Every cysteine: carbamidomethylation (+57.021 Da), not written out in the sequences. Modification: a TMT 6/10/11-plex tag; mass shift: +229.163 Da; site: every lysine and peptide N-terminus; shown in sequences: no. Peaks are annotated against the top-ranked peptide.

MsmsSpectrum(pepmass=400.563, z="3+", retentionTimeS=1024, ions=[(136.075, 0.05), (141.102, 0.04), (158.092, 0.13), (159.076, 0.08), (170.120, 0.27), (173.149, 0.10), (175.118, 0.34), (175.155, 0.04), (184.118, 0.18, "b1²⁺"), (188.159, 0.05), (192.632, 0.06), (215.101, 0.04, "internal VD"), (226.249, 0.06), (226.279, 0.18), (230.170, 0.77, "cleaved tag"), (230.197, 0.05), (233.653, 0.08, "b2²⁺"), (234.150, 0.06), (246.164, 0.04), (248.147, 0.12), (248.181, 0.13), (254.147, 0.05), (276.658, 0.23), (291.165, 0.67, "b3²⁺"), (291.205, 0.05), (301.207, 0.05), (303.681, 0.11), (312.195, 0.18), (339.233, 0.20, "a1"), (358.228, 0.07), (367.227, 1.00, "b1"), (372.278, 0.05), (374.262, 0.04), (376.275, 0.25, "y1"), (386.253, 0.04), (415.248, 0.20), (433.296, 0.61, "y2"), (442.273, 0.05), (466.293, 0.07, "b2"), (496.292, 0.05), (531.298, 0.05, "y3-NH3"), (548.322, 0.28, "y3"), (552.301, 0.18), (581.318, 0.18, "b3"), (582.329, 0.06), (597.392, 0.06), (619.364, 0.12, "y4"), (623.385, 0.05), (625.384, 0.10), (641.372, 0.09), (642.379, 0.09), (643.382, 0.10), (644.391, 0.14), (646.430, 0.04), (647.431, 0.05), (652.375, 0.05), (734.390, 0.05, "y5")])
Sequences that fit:
1) HVDAN[+0.9840]GK (0.99)
Modified residues: deamidation on N5
Molecular formula: C46[13C]8H88N12[15N]2O16
Share of listed intensity explained: 54%
Cleavages seen: 6 of 6
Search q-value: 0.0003
Taxon: Homo sapiens
Order not fixed by the main ion series: none

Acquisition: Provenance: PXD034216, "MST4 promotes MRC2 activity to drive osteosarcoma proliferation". Sample origin: Homo sapiens. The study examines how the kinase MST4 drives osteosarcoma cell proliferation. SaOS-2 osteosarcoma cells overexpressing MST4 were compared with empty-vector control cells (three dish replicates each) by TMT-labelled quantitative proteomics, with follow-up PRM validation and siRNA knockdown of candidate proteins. Experimental condition: strain: SaOS-2; material: osteosarcoma cells; tmt mix: MST4 overexpression and empty vector control, three replicates each. Proteolytic enzyme: trypsin. Fragmentation: HCD; instrument: Orbitrap Fusion.